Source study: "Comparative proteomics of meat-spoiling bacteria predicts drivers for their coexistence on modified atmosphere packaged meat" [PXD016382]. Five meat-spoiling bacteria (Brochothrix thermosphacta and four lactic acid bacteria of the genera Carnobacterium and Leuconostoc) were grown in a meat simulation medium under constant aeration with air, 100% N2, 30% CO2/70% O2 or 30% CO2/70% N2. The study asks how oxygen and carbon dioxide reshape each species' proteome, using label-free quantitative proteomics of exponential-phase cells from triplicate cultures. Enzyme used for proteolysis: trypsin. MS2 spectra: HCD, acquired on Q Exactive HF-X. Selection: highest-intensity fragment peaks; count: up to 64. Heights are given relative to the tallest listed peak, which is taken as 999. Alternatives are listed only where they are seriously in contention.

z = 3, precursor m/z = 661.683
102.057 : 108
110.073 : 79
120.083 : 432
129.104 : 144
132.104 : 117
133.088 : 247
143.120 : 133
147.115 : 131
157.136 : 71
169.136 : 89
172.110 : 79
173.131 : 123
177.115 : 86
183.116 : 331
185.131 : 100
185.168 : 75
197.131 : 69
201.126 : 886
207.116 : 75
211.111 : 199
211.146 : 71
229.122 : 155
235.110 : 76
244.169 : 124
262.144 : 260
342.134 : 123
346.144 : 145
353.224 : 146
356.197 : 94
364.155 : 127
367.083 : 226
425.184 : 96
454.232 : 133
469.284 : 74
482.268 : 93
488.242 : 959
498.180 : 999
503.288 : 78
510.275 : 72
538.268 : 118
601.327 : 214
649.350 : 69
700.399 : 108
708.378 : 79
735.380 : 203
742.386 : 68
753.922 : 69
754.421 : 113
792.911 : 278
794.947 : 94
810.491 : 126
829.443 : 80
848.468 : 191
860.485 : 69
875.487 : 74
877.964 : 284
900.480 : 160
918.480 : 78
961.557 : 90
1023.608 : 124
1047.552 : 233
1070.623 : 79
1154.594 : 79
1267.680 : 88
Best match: EVGLTADHIFAEVLPEDK - almost certain
Mods: none | Elemental formula: C89H139N21O30 | Theoretical neutral mass: 1981.9997 Da | Intensity explained: 50% | Backbone bonds with an ion: 12 of 17 | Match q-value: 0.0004 | Neutral mass: 1982.027 Da | Order taken from the database: E1-V2, G3-L4, A6-D7, H8-I9, P15-E16
Explained peaks: 488.242 = y4, 201.126 = a2, 120.083 = F immonium, 877.964 = y16(2+), 792.911 = y14(2+), 262.144 = y2, 1047.552 = y9, 601.327 = y5, 211.111 = b2-H2O, 900.480 = y8, 229.122 = b2, 129.104 = y1-H2O, 147.115 = y1, 342.134 = int PED, 700.399 = y6, 102.057 = a1, 425.184 = int TADH, 482.268 = b5-H2O, 829.443 = y7, 1154.594 = b11, 110.073 = H immonium, 918.480 = b9-H2O, 211.146 = int LP, 649.350 = y11(2+), 742.386 = y13(2+)